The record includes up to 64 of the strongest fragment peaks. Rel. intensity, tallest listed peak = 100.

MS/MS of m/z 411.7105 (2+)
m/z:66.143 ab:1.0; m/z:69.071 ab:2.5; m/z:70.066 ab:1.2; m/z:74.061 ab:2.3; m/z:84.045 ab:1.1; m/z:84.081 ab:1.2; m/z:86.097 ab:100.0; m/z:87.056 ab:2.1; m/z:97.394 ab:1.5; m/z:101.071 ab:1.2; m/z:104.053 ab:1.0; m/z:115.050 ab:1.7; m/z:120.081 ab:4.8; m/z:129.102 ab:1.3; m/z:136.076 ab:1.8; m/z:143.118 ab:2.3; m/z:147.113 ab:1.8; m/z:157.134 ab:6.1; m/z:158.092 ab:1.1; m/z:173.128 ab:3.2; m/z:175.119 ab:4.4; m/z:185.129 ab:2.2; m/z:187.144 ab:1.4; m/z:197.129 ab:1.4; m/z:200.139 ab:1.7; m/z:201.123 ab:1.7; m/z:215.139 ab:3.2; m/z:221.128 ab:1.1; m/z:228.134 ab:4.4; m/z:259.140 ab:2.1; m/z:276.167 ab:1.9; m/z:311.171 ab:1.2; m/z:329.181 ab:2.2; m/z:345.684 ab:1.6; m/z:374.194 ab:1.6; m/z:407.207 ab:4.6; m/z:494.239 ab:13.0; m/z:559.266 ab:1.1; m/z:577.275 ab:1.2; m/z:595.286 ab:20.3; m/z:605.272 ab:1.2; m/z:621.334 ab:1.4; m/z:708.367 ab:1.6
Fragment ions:
74.06 → immonium T
86.10 → immonium L/I
87.06 → a2
104.05 → immonium M
115.05 → b2
158.09 → y1-NH3
175.12 → y1
187.14 → internal IT-CO
197.13 → internal IT-H2O
200.14 → a3
215.14 → internal IT
228.13 → b3
259.14 → y2-NH3
276.17 → y2
311.17 → b4-H2O
329.18 → b4
345.68 → y6-H2O++
374.19 → y7-H2O++
407.21 → y3
494.24 → y4
577.28 → y5-H2O
595.29 → y5
708.37 → y6
Sequences that fit:
* GGITSMTR	0.99
Mass error: -0.1 ppm
Explained intensity: 82%
Bonds covered: 6 of 7
Measured neutral mass: 821.406 Da

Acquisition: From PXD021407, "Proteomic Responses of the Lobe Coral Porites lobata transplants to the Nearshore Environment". Species: Porites lobata. Sample details: material: coral fragment; extract: host S9 post-mitochondrial protein fraction, tryptic digest. The protease here was trypsin. Instrument: Q Exactive; fragmentation: HCD.